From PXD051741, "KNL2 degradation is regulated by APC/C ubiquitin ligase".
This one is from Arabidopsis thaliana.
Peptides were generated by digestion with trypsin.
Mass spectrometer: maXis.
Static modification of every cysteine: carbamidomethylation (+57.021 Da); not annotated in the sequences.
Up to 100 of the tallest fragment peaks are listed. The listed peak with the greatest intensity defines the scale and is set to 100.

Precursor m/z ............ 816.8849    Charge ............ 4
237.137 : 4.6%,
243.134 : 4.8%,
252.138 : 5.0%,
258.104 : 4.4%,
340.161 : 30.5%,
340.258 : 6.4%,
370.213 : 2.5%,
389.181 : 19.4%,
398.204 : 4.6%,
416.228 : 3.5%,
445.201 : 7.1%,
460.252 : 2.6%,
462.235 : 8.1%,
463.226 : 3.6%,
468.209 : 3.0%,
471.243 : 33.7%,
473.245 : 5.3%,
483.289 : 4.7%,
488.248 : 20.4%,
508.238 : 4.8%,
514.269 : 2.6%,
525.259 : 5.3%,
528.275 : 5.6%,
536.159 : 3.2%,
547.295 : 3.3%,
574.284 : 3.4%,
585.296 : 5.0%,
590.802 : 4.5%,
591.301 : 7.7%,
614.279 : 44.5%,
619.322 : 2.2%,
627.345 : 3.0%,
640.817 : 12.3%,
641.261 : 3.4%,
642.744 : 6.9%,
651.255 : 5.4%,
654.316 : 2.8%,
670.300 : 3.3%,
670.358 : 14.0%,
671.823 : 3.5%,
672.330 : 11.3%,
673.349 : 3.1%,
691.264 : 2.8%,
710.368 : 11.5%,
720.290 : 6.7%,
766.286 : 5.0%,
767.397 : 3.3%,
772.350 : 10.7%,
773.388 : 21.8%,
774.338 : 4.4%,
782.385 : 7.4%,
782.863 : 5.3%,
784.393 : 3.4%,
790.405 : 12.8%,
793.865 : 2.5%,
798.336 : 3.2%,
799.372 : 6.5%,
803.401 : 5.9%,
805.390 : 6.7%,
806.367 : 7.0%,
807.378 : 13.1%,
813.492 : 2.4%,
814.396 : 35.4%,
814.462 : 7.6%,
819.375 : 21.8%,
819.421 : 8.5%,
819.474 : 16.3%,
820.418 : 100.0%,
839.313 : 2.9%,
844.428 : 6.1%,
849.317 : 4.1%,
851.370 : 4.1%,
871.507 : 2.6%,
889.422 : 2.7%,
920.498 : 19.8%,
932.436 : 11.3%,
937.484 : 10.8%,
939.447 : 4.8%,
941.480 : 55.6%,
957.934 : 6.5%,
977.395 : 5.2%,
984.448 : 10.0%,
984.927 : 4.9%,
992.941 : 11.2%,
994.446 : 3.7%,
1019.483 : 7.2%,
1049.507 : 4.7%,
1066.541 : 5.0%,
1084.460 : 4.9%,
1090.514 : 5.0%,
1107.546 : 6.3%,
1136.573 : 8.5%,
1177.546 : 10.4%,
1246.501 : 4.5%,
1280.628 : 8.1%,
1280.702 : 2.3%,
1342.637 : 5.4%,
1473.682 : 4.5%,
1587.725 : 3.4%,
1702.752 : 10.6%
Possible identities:
1. VREELYFQNYMNDPNAPGGQPATQQSGPR, 0.99
Elemental formula: C140H210N42O47S
Calculated monoisotopic mass: 3263.5054 Da
Error: +1.6 ppm
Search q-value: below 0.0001
Interpreted peaks: 340.16 is int NAPG; 398.20 is int QPAT; 416.23 is y4; 445.20 is int TQQS; 462.24 is y9-H2O^2; 471.24 is y9^2; 514.27 is b4; 528.28 is int REEL; 627.35 is b5; 640.82 is y13^2; 671.82 is b10^2; 672.33 is y6; 773.39 is y7; 790.41 is b6; 844.43 is y8; 937.48 is b7; 941.48 is y9; 984.45 is b16-NH3^2; 992.94 is b16^2; 1280.63 is y13; 1342.64 is b10; 1473.68 is b11; 1587.73 is b12; 1702.75 is b13